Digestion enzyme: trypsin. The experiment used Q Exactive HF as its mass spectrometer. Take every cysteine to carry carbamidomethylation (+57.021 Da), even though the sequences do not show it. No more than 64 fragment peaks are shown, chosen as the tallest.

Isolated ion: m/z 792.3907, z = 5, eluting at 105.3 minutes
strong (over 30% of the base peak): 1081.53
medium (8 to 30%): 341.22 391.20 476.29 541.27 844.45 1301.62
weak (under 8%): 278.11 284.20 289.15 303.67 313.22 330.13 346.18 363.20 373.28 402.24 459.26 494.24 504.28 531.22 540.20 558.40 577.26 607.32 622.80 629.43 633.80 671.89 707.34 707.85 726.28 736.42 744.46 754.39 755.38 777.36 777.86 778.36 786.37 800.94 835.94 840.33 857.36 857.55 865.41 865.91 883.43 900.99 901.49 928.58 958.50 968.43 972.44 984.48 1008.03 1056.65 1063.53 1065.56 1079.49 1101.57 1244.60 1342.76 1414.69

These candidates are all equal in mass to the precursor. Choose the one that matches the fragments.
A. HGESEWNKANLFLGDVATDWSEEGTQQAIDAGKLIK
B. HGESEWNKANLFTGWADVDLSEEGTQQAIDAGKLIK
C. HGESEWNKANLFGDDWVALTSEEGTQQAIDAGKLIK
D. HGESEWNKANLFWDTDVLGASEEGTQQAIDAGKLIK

B (HGESEWNKANLFTGWADVDLSEEGTQQAIDAGKLIK). The b and y ions that match come to 19 for A, 26 for B, 19 for C and 19 for D.

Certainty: 99%
Explained peaks: 330.13: int(DVD) | 373.28: y3 | 540.20: b5 | 558.40: y5 | 577.26: b10^2 | 629.43: y6 | 633.80: b11^2 | 671.89: y13^2 | 707.34: b12^2 | 726.28: b6 | 736.42: y14^2 | 744.46: y7 | 777.36: b14-H2O^2 | 777.86: b14-NH3^2 | 786.37: b14^2 | 800.94: y15^2 | 835.94: y16-NH3^2 | 840.33: b7 | 844.45: y16^2 | 857.55: y8 | 900.99: y17^2 | 901.49: y17^2+i | 928.58: y9 | 958.50: y18^2 | 968.43: b8 | 972.44: b17^2 | 1008.03: y19^2 | 1056.65: y10 | 1065.56: y20^2 | 1079.49: b19^2 | 1342.76: y13
Another precursor seems to contribute: GLIGYPTEFLSMTR/2 at m/z 792.91, with 284.20: b3 | 341.22: b4 | 494.24: y4 | 504.28: b5 | 607.32: y5 | 754.39: y6 | 883.43: y7 | 984.48: y8 | 1081.53: y9 | 1244.60: y10 | 1301.62: y11